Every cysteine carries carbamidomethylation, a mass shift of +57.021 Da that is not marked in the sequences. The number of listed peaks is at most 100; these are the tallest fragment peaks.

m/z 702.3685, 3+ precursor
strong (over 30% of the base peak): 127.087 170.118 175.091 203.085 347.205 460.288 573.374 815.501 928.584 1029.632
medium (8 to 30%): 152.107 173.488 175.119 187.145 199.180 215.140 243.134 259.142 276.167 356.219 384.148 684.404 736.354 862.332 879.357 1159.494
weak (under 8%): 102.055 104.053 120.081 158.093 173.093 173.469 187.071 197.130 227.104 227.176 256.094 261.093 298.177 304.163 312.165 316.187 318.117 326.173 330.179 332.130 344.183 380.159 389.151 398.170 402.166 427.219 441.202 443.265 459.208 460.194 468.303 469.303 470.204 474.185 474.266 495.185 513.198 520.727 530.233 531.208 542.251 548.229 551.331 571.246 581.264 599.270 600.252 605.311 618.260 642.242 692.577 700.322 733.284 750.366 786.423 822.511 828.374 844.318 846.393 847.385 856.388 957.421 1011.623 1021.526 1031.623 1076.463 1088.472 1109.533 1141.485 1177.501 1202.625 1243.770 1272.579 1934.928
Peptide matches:
1) AMEGAGTDEK[hydroxyisobutyryl]TLIEILATR: good
Elemental formula: C89H153N23O33S
Calculated mass: 2104.0722 Da
Precursor mass error: +5.5 ppm
Cleavages seen: 14 of 18
Observed mass: 2104.084 Da
Matched peaks: 175.119 y1, 276.167 y2, 347.205 y3, 460.288 y4, 573.374 y5, 815.501 y7, 928.584 y8, 1029.632 y9, 1243.770 y10, 203.085 b2, 332.130 b3, 389.151 b4, 618.260 b7, 733.284 b8, 862.332 b9, 1076.463 b10, 1177.501 b11, 158.093 y1-NH3, 259.142 y2-NH3, 330.179 y3-NH3, 443.265 y4-NH3, 684.404 y6-H2O, 1011.623 y9-H2O, 786.423 y13-NH3++, 600.252 b7-H2O, 844.318 b9-H2O, 1159.494 b11-H2O, 1272.579 b12-H2O, 175.091 a2, 173.093 int. AT, 187.071 int. EG, 187.145 int. TL-CO, 197.130 int. TL-H2O, 199.180 int. LI-CO, 215.140 int. TL, 227.176 int. LI, 243.134 int. IE, 261.093 int. ME, 298.177 int. K[hydroxyisobutyryl]T-H2O, 316.187 int. K[hydroxyisobutyryl]T, 326.173 int. EK[hydroxyisobutyryl]-H2O, 344.183 int. EK[hydroxyisobutyryl], 356.219 int. LIE, 441.202 int. DEK[hydroxyisobutyryl]-H2O, 459.208 int. DEK[hydroxyisobutyryl], 469.303 int. LIEI, 102.055 immonium E, 104.053 immonium M

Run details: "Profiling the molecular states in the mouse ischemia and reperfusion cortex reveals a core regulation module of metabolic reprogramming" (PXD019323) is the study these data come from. The specimen is from Mus musculus. Digest: trypsin. Tandem mass spectra were obtained on Q Exactive Plus by means of HCD fragmentation.